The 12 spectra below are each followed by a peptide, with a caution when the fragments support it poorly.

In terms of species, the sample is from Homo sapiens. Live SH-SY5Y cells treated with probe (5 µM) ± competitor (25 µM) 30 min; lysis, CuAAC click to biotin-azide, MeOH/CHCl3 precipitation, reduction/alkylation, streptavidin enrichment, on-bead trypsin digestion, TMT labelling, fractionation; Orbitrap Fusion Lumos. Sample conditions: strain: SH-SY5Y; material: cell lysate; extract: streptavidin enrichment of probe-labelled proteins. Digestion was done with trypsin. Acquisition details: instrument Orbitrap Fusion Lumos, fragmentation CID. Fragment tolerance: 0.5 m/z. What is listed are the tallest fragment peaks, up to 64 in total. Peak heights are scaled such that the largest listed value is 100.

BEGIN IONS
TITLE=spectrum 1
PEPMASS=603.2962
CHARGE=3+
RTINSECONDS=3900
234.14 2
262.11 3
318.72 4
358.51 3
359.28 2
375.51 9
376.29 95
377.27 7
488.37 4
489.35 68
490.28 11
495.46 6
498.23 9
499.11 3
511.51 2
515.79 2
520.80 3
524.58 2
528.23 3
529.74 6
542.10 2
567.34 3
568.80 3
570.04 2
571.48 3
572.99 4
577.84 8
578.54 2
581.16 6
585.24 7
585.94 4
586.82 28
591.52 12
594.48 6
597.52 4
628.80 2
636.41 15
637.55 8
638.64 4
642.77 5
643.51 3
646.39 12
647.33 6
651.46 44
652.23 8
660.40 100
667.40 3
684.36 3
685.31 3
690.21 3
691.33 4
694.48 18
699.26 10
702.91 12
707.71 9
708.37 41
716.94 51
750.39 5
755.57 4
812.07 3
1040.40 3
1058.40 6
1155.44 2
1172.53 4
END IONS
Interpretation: EEM(ox)HLEDSANFIK(tmt) (0.60)
Peak annotations: 660.40 b(11)^2; 376.29 y(1); 489.35 y(2); 716.94 b(12)^2; 651.46 b(11)-H2O^2; 586.82 b(10)^2; 636.41 y(3); 490.28 y(2) isotope; 707.71 b(12)-H2O^2; 637.55 y(3) isotope; 377.27 y(1) isotope; 1058.40 b(9); 529.74 b(9)^2; 750.39 y(4); 1172.53 b(10); 1040.40 b(9)-H2O

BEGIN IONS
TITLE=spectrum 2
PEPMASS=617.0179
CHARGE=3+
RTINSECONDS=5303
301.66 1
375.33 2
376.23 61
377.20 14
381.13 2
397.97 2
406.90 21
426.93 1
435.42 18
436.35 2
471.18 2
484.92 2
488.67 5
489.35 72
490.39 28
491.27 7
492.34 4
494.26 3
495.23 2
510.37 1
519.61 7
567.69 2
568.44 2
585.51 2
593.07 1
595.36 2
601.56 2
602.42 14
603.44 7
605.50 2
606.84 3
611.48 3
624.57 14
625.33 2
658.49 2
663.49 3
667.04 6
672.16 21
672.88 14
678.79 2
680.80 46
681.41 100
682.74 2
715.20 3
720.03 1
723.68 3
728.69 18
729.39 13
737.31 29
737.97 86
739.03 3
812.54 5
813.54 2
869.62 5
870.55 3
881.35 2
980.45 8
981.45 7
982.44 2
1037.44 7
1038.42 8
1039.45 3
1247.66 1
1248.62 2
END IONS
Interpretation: HNELTGDNVGPLILK(tmt) (0.99)
Calculated monoisotopic mass: 1848.0308 Da
Peak annotations: 489.35 y(2); 376.23 y(1); 680.80 b(13)^2; 737.31 b(14)^2; 490.39 y(2) isotope; 406.90 y(5)^2; 672.16 b(13)-H2O^2 or b(13)-NH3^2; 728.69 b(14)-H2O^2 or b(14)-NH3^2; 435.42 y(6)^2; 602.42 y(3); 377.20 y(1) isotope; 624.57 b(12)^2; 980.45 b(9); 603.44 y(3) isotope; 981.45 b(9) isotope; 1037.44 b(10); 812.54 y(5); 869.62 y(6); 494.26 b(4); 870.55 y(6) isotope; 484.92 y(7)^2; 595.36 b(5); 381.13 b(3); 813.54 y(5) isotope; 881.35 b(8); 1247.66 b(12)

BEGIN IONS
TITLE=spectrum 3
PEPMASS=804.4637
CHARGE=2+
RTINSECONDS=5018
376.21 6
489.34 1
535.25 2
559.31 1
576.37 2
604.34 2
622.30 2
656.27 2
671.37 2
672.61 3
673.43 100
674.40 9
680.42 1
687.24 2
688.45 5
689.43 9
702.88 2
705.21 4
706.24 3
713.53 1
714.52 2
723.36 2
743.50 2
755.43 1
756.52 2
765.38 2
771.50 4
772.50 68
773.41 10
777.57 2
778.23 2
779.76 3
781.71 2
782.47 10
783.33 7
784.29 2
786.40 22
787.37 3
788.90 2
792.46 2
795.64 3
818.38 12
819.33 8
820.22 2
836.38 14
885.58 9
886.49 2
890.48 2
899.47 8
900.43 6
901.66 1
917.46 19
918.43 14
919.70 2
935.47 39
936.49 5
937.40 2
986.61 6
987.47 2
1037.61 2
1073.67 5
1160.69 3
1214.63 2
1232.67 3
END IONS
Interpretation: VYNASSTIVPSLK(tmt) (0.99)
Calculated monoisotopic mass: 1606.9133 Da
Peak annotations: 673.43 y(4); 772.50 y(5); 935.47 b(9); 917.46 b(9)-H2O; 836.38 b(8); 818.38 b(8)-H2O; 773.41 y(5) isotope; 885.58 y(6); 674.40 y(4) isotope; 986.61 y(7); 376.21 y(1); 936.49 b(9) isotope; 1073.67 y(8); 705.21 b(7)-H2O; 795.64 p-H2O^2; 1160.69 y(9); 1232.67 b(12); 622.30 b(6); 604.34 b(6)-H2O; 987.47 y(7) isotope; 886.49 y(6) isotope

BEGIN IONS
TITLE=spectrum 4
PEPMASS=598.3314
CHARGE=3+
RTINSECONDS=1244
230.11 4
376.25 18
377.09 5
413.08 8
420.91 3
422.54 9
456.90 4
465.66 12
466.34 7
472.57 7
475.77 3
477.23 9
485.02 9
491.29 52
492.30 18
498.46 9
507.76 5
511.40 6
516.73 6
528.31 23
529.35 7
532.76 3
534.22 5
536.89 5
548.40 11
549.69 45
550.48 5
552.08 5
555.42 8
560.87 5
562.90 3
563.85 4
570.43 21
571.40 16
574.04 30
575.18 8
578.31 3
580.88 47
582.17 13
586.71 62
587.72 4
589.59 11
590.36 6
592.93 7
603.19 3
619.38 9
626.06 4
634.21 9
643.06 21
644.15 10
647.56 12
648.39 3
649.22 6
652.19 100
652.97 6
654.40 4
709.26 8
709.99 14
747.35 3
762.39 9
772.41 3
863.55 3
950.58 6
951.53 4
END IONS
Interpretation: K(tmt)QQASASTDGVDK(tmt) (0.85); else (tmt)-KQQASASTDGVDK(tmt) (0.05)
These differ only in where the modification sits.
Calculated monoisotopic mass: 1791.9732 Da
Peak annotations (top candidate): 652.19 b(11)^2; 491.29 y(2); 574.04 b(9)^2; 643.06 b(11)-H2O^2; 376.25 y(1); 492.30 y(2) isotope; 647.56 y(4); 465.66 b(7)^2; 422.54 b(6)^2; 762.39 y(5); 709.26 b(12)^2 or y(12)-H2O^2; 950.58 y(7); 511.40 y(8)^2; 377.09 y(1) isotope; 654.40 y(11)^2; 863.55 y(6); 648.39 y(4) isotope; 475.77 y(7)^2; 772.41 b(5)

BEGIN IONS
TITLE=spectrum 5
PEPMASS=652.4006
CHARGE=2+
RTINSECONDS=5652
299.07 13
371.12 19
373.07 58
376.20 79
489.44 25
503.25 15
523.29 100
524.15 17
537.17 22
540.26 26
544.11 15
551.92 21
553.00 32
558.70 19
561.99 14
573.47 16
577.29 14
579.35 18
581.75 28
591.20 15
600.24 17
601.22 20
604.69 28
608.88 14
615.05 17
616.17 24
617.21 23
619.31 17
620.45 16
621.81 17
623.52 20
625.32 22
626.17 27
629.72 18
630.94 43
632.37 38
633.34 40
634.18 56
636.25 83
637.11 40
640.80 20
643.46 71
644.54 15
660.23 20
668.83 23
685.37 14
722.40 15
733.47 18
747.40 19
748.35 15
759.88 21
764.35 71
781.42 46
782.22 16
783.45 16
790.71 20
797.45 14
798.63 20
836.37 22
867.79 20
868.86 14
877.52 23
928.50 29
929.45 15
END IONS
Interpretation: AQVQLQLFK(tmt) (0.99)
Calculated monoisotopic mass: 1302.7863 Da
Peak annotations: 523.29 y(2); 636.25 y(3); 376.20 y(1); 643.46 p-H2O^2; 764.35 y(4); 781.42 b(7); 637.11 y(3) isotope; 553.00 y(7)^2; 928.50 b(8); 540.26 b(5); 877.52 y(5); 747.40 y(4)-NH3; 524.15 y(2) isotope; 619.31 y(3)-NH3; 782.22 b(7) isotope; 929.45 b(8) isotope; 503.25 y(6)^2; 299.07 b(3)

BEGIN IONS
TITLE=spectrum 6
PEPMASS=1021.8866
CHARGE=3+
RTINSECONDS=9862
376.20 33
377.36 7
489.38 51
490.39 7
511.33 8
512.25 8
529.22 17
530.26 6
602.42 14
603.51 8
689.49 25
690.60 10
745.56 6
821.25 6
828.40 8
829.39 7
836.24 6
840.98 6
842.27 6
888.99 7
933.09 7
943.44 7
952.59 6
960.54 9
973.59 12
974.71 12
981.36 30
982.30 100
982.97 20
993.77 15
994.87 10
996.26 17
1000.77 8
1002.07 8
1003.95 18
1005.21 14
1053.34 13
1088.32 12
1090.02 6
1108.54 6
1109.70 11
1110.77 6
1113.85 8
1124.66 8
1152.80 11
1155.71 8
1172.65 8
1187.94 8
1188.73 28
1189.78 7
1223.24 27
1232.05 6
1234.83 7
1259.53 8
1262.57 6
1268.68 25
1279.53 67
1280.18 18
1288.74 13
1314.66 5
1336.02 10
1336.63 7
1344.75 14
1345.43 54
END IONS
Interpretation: TVTQVPSDPDPPAPLAEGAFLAEASLLK(tmt) (0.90)
Calculated monoisotopic mass: 3062.6379 Da
Peak annotations: 489.38 y(2); 376.20 y(1); 1268.68 y(23)^2; 689.49 y(4); 529.22 b(5); 996.26 b(20)^2; 1344.75 b(27)^2; 602.42 y(3); 1088.32 b(22)^2; 1152.80 b(23)^2; 1109.70 y(20)-H2O^2; 690.60 y(4) isotope; 960.54 y(7); 511.33 b(5)-H2O; 828.40 b(8); 490.39 y(2) isotope; 377.36 y(1) isotope; 530.26 b(5) isotope

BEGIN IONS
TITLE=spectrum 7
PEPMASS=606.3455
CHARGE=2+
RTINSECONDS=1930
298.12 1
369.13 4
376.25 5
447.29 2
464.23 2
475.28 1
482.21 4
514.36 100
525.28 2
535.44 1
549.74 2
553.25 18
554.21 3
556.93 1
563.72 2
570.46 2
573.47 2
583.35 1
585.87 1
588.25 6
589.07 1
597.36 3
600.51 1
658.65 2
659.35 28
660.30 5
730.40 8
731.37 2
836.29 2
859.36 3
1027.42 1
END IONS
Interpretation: IAPAEAPDAK(tmt) (0.99)
Calculated monoisotopic mass: 1210.6760 Da
Peak annotations: 514.36 y(8)^2; 659.35 y(4); 553.25 b(6); 730.40 y(5); 376.25 y(1); 660.30 y(4) isotope; 482.21 b(5); 554.21 b(6) isotope; 597.36 p-H2O^2; 859.36 y(6); 549.74 y(9)^2; 731.37 y(5) isotope; 447.29 y(2); 464.23 b(5)-H2O

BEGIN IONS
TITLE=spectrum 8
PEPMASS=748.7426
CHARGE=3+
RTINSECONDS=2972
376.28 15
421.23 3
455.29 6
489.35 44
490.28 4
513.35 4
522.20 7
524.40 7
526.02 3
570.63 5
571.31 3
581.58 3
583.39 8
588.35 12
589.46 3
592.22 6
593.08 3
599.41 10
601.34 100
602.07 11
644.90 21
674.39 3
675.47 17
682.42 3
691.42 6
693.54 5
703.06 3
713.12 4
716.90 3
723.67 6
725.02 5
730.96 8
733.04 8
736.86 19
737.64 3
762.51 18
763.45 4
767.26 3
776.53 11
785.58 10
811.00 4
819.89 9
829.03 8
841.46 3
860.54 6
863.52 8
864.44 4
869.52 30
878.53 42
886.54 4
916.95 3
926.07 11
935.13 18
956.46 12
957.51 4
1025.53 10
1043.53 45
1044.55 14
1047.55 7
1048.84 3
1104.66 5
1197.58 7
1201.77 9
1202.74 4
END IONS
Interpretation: K(tmt)PQEEDSPGPSTSSVLK(tmt) (0.90); else (tmt)-KPQEEDSPGPSTSSVLK(tmt) (0.10)
These differ only in where the modification sits.
Calculated monoisotopic mass: 2243.2051 Da
Peak annotations (top candidate): 601.34 y(10)^2; 1043.53 b(7); 489.35 y(2); 878.53 b(15)^2; 869.52 b(15)-H2O^2; 644.90 y(11)^2; 762.51 y(5); 935.13 b(16)^2 or y(16)-H2O^2; 675.47 y(4); 376.28 y(1); 1044.55 b(7) isotope; 956.46 b(6); 588.35 y(3); 776.53 b(13)-H2O^2; 926.07 b(16)-H2O^2; 785.58 b(13)^2; 1025.53 b(7)-H2O; 599.41 b(9)^2; 1201.77 y(10); 819.89 b(14)-H2O^2; 583.39 b(3); 829.03 b(14)^2; 863.52 y(6); 1197.58 b(9); 1047.55 y(8); 524.40 y(8)^2; 691.42 b(11)^2; 455.29 b(2); 1104.66 y(9); 957.51 b(6) isotope; 763.45 y(5) isotope; 1202.74 y(10) isotope; 490.28 y(2) isotope; 864.44 y(6) isotope; 589.46 y(3) isotope; 421.23 b(5)^2; 841.46 b(5)

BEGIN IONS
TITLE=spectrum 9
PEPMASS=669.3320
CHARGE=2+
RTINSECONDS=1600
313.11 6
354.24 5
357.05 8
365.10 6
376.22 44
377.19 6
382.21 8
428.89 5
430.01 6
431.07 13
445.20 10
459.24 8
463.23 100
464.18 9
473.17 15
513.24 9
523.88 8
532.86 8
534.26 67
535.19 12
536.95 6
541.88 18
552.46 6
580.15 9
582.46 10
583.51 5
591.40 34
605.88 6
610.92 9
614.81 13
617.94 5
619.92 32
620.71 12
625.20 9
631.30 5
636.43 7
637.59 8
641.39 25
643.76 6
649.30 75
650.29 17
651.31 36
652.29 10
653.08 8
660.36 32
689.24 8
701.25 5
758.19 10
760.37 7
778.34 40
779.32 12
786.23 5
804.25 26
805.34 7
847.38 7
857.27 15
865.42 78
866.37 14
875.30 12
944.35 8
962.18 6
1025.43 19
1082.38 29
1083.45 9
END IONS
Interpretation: VGVGC(cam)SEDASK(tmt) (0.99)
Calculated monoisotopic mass: 1336.6496 Da
Peak annotations: 463.23 y(2); 865.42 y(6); 649.30 y(4); 534.26 y(3); 376.22 y(1); 778.34 y(5); 591.40 y(9)^2; 619.92 y(10)^2; 660.36 p-H2O^2; 1082.38 y(8); 804.25 b(8); 1025.43 y(7); 541.88 y(8)^2; 650.29 y(4) isotope; 857.27 b(9)-H2O; 473.17 b(5); 866.37 y(6) isotope; 535.19 y(3) isotope; 875.30 b(9); 779.32 y(5) isotope; 445.20 y(2)-H2O or a(5); 513.24 y(7)^2; 610.92 y(10)-H2O^2; 1083.45 y(8) isotope; 464.18 y(2) isotope; 689.24 b(7); 532.86 y(8)-H2O^2; 944.35 b(10)-H2O; 760.37 y(5)-H2O; 805.34 b(8) isotope; 313.11 b(4); 377.19 y(1) isotope; 786.23 b(8)-H2O; 631.30 y(4)-H2O

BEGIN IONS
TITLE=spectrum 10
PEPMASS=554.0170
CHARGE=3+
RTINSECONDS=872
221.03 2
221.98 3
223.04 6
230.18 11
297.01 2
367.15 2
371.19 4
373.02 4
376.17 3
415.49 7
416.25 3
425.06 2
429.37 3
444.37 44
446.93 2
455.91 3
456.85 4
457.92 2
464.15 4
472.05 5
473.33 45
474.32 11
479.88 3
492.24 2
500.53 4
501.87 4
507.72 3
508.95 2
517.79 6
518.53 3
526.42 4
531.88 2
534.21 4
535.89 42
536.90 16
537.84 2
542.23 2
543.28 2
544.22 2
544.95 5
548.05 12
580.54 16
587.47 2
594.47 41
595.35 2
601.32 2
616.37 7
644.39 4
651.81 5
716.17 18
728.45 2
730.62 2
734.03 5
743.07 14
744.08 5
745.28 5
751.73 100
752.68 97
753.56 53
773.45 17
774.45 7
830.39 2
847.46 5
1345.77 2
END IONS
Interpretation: K(tmt)AASGEGK(tmt)PK(tmt) (0.90); else (tmt)-KAASGEGK(tmt)PK(tmt) (0.10)
These differ only in where the modification sits.
Calculated monoisotopic mass: 1659.0288 Da
Peak annotations (top candidate): 473.33 y(2); 444.37 y(4)^2; 594.47 b(8)^2; 773.45 b(6); 580.54 y(7)^2; 548.05 p-H2O^3; 474.32 y(2) isotope; 774.45 b(6) isotope; 651.81 y(9)^2; 644.39 b(5); 376.17 y(1); 429.37 b(2); 587.47 b(4)

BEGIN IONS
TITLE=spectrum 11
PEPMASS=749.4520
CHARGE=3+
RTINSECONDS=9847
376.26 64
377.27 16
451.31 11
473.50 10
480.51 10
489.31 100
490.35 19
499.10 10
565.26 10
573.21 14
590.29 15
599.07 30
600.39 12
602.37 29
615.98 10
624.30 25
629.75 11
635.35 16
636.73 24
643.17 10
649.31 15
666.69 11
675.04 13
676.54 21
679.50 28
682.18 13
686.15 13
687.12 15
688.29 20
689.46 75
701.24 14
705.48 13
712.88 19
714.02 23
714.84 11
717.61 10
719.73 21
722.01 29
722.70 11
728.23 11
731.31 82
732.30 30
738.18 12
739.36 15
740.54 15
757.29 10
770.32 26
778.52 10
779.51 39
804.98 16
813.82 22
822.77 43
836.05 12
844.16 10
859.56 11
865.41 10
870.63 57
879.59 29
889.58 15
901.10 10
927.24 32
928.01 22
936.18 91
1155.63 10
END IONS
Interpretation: LAPDFDK(tmt)IVESLSLLK(tmt) (0.98)
Calculated monoisotopic mass: 2245.3339 Da
Peak annotations: 489.31 y(2); 936.18 b(15)^2; 689.46 y(4); 376.26 y(1); 870.63 b(14)-H2O^2; 822.77 b(13)^2; 779.51 b(12)^2; 927.24 b(15)-H2O^2; 879.59 b(14)^2; 602.37 y(3); 679.50 b(10)^2; 490.35 y(2) isotope; 377.27 y(1) isotope; 889.58 y(6); 565.26 b(8)^2; 615.98 y(9)^2

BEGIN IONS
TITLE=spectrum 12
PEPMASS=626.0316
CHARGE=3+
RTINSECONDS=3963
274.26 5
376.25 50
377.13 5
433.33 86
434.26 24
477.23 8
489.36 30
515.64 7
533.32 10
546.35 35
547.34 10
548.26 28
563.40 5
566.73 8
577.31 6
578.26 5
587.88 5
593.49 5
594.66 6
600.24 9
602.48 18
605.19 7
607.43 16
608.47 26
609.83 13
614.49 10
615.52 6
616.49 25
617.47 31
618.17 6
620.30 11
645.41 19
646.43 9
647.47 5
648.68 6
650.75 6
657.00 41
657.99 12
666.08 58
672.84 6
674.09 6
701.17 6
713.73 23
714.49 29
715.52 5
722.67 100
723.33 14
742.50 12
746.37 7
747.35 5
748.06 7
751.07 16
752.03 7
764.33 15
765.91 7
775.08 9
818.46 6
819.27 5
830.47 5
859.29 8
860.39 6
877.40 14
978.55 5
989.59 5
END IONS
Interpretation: NTSEVK(tmt)EDVVLGK(tmt) (0.65)
Peak annotations: 722.67 b(11)^2; 433.33 y(2); 666.08 b(10)^2; 376.25 y(1); 657.00 b(10)-H2O^2; 546.35 y(3); 616.49 b(9)^2; 434.26 y(2) isotope; 645.41 y(4); 751.07 b(12)^2; 607.43 b(9)-H2O^2; 723.33 y(9)^2; 620.30 p-H2O^3; 547.34 y(3) isotope; 646.43 y(4) isotope; 566.73 b(8)^2; 377.13 y(1) isotope